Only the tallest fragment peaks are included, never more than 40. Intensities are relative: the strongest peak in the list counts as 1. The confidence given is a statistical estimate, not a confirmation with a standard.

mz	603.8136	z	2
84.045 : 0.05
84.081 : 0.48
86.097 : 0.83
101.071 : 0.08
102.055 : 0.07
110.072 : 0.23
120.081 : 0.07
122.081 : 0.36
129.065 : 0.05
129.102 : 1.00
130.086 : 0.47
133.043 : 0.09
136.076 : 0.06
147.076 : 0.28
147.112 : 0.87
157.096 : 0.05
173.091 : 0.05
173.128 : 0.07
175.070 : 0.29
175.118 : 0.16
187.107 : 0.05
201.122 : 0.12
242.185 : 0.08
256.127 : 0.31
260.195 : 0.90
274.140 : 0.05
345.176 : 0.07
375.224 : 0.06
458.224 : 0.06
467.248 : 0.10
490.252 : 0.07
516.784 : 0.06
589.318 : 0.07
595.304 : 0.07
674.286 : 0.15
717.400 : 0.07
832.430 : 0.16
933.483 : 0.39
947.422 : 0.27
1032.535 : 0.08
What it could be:
1. SSVTDKVDDLK | near certain, 99%
Modifications: none
Precursor mass error: -1.1 ppm
Bonds covered: 9 of 10
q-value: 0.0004
Interpreted peaks:
m/z 84.081: imm. K-17
m/z 86.097: imm. L/I
m/z 129.102: y1-18
m/z 130.086: y1-17
m/z 147.076: a2
m/z 147.112: y1
m/z 173.128: VT-28 internal
m/z 175.070: b2
m/z 187.107: SV internal
m/z 201.122: VT internal
m/z 242.185: y2-18
m/z 256.127: b3-18
m/z 260.195: y2
m/z 274.140: b3
m/z 345.176: TDK internal
m/z 375.224: y3
m/z 458.224: DKVD internal
m/z 467.248: y8^2+
m/z 490.252: y4
m/z 516.784: y9^2+
m/z 589.318: y5
m/z 595.304: parent-17^2+
m/z 717.400: y6
m/z 832.430: y7
m/z 933.483: y8
m/z 947.422: b9

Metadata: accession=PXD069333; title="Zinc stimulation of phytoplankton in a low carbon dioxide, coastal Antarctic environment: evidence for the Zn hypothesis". Conditions of this sample: organism: marine phytoplankton community (marine metagenome); material: seawater particulate biomass on GFF filter; setting: coastal Antarctic surface ocean, shipboard incubation; treatment: zinc. Cleavage enzyme: trypsin. Mass spectrometer used: Orbitrap Fusion.